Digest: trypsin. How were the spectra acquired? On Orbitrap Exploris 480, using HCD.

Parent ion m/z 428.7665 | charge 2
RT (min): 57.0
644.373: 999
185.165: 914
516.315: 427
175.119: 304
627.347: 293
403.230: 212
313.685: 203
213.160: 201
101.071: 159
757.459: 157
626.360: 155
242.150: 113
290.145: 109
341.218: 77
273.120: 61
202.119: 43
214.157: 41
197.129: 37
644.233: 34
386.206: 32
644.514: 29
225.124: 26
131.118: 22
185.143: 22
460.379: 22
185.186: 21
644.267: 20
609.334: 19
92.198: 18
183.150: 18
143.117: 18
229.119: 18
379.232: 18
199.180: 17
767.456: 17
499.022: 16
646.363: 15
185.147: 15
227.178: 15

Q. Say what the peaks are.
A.
  175.119 y1+ +R
  290.145 y2+ +D
  403.230 y3+ +I
  516.315 y4+ +L
  644.373 y5+ +Q
  757.459 y6+ +I
  379.232 y6++
  213.160 b2+ +VI
  341.218 b3+ +Q
  273.120 y2-NH3+
  386.206 y3-NH3+
  626.360 y5-H2O+
  627.347 y5-NH3+
  313.685 y5-H2O++
  185.165 a2+
  199.180 internal LI-CO
  214.157 internal IQ-CO
  227.178 internal LI
  229.119 internal ID
  242.150 internal IQ
  101.071 immonium Q

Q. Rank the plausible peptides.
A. VIQLIDR, 99%

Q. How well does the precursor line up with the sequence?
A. The calculated m/z is 428.7662, so the error is +0.8 ppm.

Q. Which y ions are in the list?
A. y1, y2, y3, y4, y5 and y6.

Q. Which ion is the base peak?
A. The ion at m/z 644.373 is y5+, corresponding to the last 5 residues (QLIDR), charge 1+.